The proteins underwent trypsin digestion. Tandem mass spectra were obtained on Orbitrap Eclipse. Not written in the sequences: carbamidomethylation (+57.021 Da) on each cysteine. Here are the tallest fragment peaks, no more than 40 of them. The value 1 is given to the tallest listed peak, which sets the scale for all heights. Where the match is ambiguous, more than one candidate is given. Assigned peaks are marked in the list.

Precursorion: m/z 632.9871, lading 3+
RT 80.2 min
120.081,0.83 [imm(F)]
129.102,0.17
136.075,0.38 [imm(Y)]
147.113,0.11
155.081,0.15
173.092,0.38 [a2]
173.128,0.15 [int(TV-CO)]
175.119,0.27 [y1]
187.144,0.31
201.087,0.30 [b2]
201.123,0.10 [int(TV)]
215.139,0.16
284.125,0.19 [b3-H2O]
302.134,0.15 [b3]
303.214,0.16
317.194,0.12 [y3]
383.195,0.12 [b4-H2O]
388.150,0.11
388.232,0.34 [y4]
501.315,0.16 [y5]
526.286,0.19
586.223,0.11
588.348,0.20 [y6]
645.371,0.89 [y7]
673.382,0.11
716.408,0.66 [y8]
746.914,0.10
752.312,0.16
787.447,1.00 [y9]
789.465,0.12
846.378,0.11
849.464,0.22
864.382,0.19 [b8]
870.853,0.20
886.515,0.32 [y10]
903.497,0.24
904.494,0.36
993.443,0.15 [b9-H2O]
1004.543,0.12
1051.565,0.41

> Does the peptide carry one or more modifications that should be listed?
No, there is none to report.

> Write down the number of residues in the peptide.
Its length is 19 residues.

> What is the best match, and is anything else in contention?
1. AETVAYNDFVAAGSLAAAR [very high]

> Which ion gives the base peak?
Ion y9 is the peak at m/z 787.447: the last 9 residues (AAGSLAAAR), charge 1+.